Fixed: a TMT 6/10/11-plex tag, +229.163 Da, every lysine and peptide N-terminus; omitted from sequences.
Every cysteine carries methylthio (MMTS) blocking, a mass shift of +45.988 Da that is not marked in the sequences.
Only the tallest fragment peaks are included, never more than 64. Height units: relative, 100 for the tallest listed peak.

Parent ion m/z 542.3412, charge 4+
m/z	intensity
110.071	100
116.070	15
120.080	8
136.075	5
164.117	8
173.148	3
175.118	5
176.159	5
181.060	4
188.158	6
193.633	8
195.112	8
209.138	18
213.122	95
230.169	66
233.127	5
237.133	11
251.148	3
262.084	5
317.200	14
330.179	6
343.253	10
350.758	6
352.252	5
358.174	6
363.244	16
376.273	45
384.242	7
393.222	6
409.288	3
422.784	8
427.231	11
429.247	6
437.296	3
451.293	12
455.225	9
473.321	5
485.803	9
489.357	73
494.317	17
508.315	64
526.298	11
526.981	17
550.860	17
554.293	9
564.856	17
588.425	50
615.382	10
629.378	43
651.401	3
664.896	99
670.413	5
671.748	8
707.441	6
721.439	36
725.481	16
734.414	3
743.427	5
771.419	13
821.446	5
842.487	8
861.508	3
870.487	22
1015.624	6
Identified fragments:
376.273 → y1 +K
489.357 → y2 +I
588.425 → y3 +V
725.481 → y4 +H
363.244 → y4^2
343.253 → b1 +L
350.758 → b2^2 +K
422.784 → b4^2 +GS
451.293 → b5^2 +G
1015.624 → b6 +N
508.315 → b6^2
564.856 → b7^2 +L
629.378 → b8^2 +E
664.896 → b9^2 +A
721.439 → b10^2 +I
526.981 → b11^3 +H
209.138 → int(HV-CO)
237.133 → int(HV)
251.148 → int(IH)
110.071 → imm H
230.169 → cleaved tag
Top hit: LKGSGNLEAIHVIK (near certain, 99%)
Backbone bonds with an ion: 12 of 13; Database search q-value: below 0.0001; Order not fixed by the main ion series: G3-S4

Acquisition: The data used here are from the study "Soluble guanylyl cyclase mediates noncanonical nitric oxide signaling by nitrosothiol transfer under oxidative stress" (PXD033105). Organisms in this study: Mus musculus and Rattus norvegicus. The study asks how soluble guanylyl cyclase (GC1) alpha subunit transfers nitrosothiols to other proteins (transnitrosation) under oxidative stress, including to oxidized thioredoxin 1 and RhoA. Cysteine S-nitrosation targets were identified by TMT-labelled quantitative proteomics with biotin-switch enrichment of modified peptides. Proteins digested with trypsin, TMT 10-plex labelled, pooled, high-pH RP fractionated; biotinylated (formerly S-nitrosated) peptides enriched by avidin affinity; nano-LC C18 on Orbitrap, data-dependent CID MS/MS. Digestion protease: trypsin. Analysis was carried out on Q Exactive HF.